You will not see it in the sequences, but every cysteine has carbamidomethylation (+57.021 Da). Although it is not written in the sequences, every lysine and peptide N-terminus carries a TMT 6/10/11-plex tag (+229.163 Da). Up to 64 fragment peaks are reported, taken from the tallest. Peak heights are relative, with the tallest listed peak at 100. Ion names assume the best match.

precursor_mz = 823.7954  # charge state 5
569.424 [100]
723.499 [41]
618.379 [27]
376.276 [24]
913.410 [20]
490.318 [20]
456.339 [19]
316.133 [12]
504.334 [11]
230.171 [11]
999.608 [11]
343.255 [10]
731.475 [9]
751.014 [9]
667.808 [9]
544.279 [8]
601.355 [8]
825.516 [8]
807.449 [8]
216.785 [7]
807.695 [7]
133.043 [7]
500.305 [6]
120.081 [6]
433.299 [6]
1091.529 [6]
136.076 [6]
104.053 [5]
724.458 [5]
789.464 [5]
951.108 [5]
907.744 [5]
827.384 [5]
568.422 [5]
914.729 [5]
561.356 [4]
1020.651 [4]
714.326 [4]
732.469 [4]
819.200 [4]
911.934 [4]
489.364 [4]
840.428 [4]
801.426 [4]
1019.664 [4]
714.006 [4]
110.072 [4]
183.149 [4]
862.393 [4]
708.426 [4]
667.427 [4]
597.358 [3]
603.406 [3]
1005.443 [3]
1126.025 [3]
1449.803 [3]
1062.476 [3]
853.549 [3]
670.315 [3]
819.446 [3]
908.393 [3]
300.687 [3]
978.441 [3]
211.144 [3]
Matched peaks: y1 +K 376.276 | y2 +N 490.318 | y3 +Q 618.379 | b12^2+ 862.393 | b13^2+ +V 911.934 | b15^3+ +AD 670.315 | b17^2+ +NQ 1126.025 | b17^3+ 751.014 | b22^3+ 913.410 | b23^3+ +L 951.108 | y3-NH3 601.355 | imm. M 104.053 | imm. H 110.072 | imm. F 120.081 | imm. C(cam) 133.043 | intact tag 230.171
Top candidate: ACEPIIHNFCHDVADNQIDSGDLMECLIQNK
Est. probability: 90%
PTMs: only the fixed ones
Molecular formula: C168[13C]8H278N46[15N]2O57S4
Calculated monoisotopic mass: 4113.9422 Da
Precursor mass error: -0.4 ppm
Matched intensity: 29%
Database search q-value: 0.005
Protein: Golgi apparatus protein 1 (Glg1, Q62638)
Organism: Rattus norvegicus
Stretches of unproven order: A1-D12, A14-D15, N16-Q17, I18-D22, M24-I28

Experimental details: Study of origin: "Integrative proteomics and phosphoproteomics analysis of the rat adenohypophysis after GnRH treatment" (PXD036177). The sample material stems from Rattus norvegicus. Sample conditions: material: adenohypophysis; multiplexed conditions: negative control and GnRH (gonadorelin) treated. The digest was prepared with trypsin. Fragment spectra were generated by HCD and measured on Q Exactive HF.